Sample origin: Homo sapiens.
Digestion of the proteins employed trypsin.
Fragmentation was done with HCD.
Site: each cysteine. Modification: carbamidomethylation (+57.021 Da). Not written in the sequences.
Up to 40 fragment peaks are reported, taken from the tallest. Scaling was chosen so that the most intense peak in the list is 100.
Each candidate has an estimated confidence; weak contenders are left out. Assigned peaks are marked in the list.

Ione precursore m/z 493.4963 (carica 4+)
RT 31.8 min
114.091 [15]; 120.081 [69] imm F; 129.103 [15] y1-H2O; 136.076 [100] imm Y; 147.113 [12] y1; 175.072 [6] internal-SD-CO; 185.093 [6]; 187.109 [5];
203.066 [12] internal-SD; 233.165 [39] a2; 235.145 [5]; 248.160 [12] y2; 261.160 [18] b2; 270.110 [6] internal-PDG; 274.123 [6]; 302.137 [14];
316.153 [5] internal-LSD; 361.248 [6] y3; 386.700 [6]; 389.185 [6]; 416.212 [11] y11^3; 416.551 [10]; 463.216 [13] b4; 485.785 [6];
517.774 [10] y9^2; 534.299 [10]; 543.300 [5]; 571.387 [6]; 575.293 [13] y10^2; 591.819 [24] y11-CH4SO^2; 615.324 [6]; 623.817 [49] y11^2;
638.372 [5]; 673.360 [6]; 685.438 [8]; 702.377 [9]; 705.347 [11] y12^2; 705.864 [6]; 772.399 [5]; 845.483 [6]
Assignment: FLSDVYPDGFKGHM[+15.9949]LTK (confidence 99%)
Mods: oxidation on M14
Elemental formula: C91H135N21O26S
Calculated mass: 1969.9608 Da
Precursor error: -2.4 ppm
From protein: Propionyl-CoA carboxylase alpha chain, mitochondrial (PCCA, P05165)
Residues: 503-519
Precursor neutral mass: 1969.956 Da
Residues whose order the peaks leave open: F1-L2, S3-D4, G9-M14